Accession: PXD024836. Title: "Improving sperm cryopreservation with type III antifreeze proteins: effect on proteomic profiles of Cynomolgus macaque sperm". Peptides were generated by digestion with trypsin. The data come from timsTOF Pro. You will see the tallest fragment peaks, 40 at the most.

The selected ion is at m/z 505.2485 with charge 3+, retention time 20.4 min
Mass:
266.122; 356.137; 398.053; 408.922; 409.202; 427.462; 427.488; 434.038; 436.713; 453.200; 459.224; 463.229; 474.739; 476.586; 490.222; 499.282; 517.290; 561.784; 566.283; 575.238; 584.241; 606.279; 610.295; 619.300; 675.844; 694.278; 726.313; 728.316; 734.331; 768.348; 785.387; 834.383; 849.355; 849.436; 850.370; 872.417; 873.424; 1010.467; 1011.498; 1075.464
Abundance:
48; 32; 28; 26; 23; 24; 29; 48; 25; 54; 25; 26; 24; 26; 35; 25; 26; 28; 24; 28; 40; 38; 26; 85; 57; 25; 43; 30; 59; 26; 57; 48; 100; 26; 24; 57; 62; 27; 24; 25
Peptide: YLDIHSMHQLEK
How sure: 99%
Could also be: nothing close
Formula: C67H104N18O20S
Mass error: -10.4 ppm
Intensity explained: 35%
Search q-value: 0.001
Neutral mass: 1512.724 Da
Fragment matches:
- int. HSM, 356.137
- y7++, 436.713
- b8-H2O++, 490.222
- y4-H2O+, 499.282
- y4+, 517.290
- y9++, 561.784
- y10-H2O++, 610.295
- y10++, 619.300
- y11++, 675.844
- y6+, 785.387
- y7+, 872.417
- y7+ isotope, 873.424